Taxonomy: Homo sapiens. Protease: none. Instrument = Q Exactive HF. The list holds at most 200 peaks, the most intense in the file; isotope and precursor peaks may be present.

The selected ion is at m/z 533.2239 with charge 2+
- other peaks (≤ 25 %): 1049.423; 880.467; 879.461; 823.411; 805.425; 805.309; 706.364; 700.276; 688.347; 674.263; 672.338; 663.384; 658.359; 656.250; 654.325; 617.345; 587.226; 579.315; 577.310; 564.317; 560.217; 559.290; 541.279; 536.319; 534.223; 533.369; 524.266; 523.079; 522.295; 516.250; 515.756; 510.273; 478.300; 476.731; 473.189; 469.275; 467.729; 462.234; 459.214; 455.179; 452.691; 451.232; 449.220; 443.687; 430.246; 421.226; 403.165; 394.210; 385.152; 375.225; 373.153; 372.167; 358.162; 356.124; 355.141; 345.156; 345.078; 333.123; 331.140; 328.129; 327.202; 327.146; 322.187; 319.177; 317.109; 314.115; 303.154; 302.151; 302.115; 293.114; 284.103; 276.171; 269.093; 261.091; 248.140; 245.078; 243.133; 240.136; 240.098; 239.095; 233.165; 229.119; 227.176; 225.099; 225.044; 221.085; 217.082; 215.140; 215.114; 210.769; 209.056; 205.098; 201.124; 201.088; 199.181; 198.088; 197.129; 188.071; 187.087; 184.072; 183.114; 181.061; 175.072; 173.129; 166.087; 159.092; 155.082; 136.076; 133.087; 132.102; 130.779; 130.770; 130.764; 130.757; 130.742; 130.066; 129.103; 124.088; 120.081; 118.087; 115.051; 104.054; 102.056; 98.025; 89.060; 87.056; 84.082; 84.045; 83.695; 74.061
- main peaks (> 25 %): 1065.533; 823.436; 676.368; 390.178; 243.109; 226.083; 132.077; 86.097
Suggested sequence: DELDSNMEL
Confidence: high, 90%
Also possible: none found
PTMs: none | Formula: C42H68N10O20S | Monoisotopic mass: 1064.4332 Da | Matched intensity: 15% | Backbone bonds with an ion: 7 of 8 | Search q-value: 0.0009 | Taxon: Homo sapiens | Measured neutral mass: 1064.433 Da | Order not fixed by the main ion series: D1-E2
Peak identities:
86.097 L/I immonium
132.102 y1+
102.056 E immonium
87.056 N immonium
243.133 y2-H2O+
245.078 b2+
217.082 a2+
84.045 E-H2O immonium
104.054 M immonium
358.162 b3+
674.263 b6+
656.250 b6-H2O+
805.309 b7+
560.217 b5+
455.179 b4-H2O+
473.189 b4+